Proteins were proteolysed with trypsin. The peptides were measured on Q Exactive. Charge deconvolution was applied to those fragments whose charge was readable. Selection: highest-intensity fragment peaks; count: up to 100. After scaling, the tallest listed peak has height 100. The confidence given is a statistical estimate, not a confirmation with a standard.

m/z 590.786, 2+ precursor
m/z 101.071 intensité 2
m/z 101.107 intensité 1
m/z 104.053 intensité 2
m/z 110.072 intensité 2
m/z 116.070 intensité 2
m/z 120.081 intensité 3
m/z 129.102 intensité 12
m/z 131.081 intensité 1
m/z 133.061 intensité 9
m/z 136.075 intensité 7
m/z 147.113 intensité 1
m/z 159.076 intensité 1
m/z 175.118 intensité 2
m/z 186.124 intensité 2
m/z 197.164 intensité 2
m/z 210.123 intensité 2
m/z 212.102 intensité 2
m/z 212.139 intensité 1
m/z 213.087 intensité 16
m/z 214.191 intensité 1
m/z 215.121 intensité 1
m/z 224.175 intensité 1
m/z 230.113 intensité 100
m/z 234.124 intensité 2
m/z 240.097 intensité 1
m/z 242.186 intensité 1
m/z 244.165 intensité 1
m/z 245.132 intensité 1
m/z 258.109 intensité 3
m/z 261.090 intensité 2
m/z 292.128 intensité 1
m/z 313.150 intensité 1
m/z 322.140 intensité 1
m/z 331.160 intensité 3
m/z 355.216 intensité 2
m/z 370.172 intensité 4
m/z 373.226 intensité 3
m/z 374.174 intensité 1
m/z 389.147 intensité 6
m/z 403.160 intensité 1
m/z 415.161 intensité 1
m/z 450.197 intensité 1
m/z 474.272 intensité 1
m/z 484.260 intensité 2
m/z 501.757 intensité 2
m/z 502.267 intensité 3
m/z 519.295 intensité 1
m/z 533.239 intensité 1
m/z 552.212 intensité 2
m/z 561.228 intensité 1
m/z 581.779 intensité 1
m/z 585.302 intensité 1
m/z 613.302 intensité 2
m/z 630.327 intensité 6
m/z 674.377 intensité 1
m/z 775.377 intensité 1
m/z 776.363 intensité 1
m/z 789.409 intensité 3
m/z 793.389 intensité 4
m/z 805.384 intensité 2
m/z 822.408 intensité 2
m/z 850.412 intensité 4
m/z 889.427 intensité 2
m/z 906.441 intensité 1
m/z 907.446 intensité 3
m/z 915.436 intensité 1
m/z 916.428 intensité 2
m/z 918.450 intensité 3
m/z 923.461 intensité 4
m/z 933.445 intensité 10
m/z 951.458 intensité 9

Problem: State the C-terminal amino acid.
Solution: Asparagine [N].

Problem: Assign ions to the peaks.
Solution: 133.061 y1, 230.113 y2, 331.160 y3, 242.186 b2, 373.226 b3, 502.267 b4, 630.327 b5, 793.389 b6, 850.412 b7, 951.458 b8, 212.102 y2-H2O, 213.087 y2-NH3, 313.150 y3-H2O, 370.172 y4-H2O, 533.239 y5-H2O, 224.175 b2-H2O, 355.216 b3-H2O, 484.260 b4-H2O, 613.302 b5-NH3, 775.377 b6-H2O, 776.363 b6-NH3, 933.445 b8-H2O, 101.107 a1, 214.191 a2, 474.272 a4, 923.461 a8, 581.779 precursor-H2O++, 131.081 internal GT-CO, 159.076 internal GT, 240.097 internal EQ-H2O, 245.132 internal LM, 258.109 internal EQ, 261.090 internal ME, 292.128 internal QY, 322.140 internal YGT, 374.174 internal LME, 389.147 internal MEQ, 450.197 internal QYGT, 552.212 internal MEQY, 101.071 immonium Q, 104.053 immonium M, 136.075 immonium Y

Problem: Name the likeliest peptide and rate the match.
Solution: KLMEQYGTPN - very high, 99%

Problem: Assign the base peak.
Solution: Ion: y2. m/z: 230.113. Corresponds to the last 2 residues (PN), charge 1+.

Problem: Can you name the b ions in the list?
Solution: b2, b3, b4, b5, b6, b7 and b8.